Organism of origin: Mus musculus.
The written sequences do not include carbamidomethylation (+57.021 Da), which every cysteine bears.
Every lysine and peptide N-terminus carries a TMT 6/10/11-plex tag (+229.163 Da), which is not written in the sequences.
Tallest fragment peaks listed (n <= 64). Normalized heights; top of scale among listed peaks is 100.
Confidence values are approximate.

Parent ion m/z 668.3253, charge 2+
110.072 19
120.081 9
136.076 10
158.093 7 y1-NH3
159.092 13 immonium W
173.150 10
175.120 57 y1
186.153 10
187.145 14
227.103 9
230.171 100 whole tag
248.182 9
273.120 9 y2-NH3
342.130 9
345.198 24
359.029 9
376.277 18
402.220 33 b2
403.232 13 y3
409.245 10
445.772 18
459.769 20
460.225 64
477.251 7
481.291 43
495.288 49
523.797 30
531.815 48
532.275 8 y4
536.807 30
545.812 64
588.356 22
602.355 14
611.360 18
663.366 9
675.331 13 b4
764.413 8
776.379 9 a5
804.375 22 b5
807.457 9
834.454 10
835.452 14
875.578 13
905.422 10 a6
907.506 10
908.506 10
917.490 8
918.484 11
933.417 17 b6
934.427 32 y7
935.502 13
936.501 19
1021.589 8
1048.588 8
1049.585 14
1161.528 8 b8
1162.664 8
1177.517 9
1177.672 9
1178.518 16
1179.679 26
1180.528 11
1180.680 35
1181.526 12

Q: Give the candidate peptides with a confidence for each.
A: GN(+0.98)WSQ(+0.98)ELDR, 0.99